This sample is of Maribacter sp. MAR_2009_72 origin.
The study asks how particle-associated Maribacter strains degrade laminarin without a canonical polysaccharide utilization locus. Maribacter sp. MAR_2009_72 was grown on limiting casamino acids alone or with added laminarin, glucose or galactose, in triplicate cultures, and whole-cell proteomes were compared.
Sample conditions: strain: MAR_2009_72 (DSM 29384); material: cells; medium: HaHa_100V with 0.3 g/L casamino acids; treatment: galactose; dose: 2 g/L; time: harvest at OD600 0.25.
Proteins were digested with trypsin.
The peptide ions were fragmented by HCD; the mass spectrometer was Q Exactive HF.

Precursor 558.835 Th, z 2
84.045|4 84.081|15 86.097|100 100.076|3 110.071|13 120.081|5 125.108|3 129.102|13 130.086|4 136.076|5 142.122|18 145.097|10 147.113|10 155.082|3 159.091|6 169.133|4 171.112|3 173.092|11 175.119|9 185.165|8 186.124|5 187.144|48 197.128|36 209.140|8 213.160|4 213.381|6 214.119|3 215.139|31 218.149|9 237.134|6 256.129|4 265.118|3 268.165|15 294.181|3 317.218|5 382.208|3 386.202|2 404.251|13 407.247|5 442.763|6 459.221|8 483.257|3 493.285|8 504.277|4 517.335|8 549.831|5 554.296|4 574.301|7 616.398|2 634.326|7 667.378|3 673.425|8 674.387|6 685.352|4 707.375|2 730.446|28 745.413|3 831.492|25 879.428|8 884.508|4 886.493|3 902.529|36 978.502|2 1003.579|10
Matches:
#1 ITATGGVLSVAK (confidence 99%)
Mods: none
Formula: C49H89N13O16
Calculated monoisotopic mass: 1115.6550 Da
Share of listed intensity explained: 73%
Backbone bonds with an ion: 11 of 11
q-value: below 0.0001
Order not fixed by the main ion series: none
Marked peaks: 86.097: immonium L/I; 187.144: a2+; 902.529: y10+; 197.128: b2-H2O+; 215.139: b2+; 730.446: y8+; 831.492: y9+; 268.165: b3-H2O+; 84.081: immonium K-NH3; 404.251: y4+; 129.102: y1-H2O+; 173.092: internal TA; 145.097: internal TA-CO; 1003.579: y11+; 147.113: y1+; 218.149: y2+; 673.425: y7+; 517.335: y5+; 185.165: internal VL-CO; 493.285: y11-H2O++; 442.763: y10-H2O++; 407.247: y9-H2O++; 317.218: y3+; 549.831: parent-H2O++; 213.160: internal VL; 130.086: y1-NH3+; 171.112: internal VA; 214.119: internal GGV; 155.082: internal TA-H2O; 483.257: b6-H2O+; 616.398: y6+